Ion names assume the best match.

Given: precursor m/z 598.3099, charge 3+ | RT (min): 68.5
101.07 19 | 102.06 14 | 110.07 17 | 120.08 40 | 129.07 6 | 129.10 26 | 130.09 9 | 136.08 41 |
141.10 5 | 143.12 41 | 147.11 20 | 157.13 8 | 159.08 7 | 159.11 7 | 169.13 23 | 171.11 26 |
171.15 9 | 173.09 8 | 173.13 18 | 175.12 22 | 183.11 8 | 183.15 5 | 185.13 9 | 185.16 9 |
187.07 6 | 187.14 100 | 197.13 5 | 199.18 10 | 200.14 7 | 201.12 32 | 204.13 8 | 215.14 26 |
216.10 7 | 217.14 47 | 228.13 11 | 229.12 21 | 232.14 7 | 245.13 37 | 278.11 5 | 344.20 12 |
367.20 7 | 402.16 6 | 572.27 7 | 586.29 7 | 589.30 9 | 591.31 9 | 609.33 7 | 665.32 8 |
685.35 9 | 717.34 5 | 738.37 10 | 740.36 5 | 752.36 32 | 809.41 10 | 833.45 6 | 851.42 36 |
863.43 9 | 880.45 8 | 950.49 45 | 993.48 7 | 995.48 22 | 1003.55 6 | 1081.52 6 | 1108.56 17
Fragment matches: a2+ (143.12) | imm. Y (136.08) | y1-H2O+ (129.10) | b2+ (171.11) | y8+ (995.48) | y1+ (147.11) | y9+ (1108.56) | imm. E (102.06) | b3+ (228.13) | y6+ (809.41) | y5+ (738.37) | b8+ (685.35) | y1-NH3+ (130.09) | y2+ (204.13) | y7+ (880.45) | a3+ (200.14) | y3+ (367.20) | y4+ (609.33) | b7+ (572.27) | internal-GAS (216.10)
Proposed peptides:
- VAGASADILDAAEK[GG]YGK (prob. 0.99)
Mass error: +4.2 ppm
Bonds covered: 12 of 16
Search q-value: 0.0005
Observed mass: 1791.908 Da

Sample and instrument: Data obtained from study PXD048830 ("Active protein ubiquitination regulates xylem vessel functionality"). The sample was prepared from Arabidopsis thaliana. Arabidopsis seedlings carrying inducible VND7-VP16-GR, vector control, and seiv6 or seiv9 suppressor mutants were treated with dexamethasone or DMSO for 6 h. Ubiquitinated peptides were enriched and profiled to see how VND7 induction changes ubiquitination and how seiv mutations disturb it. Conditions of this sample: material: seedling; treatment: dexamethasone (DEX); dose: 10 uM; time: 6 h; medium: Murashige and Skoog medium; extract: ubiquitin remnant (K-ε-GG) peptide immunoprecipitation. Digestion: trypsin. The spectra come from Q Exactive Plus, and fragmentation was by HCD.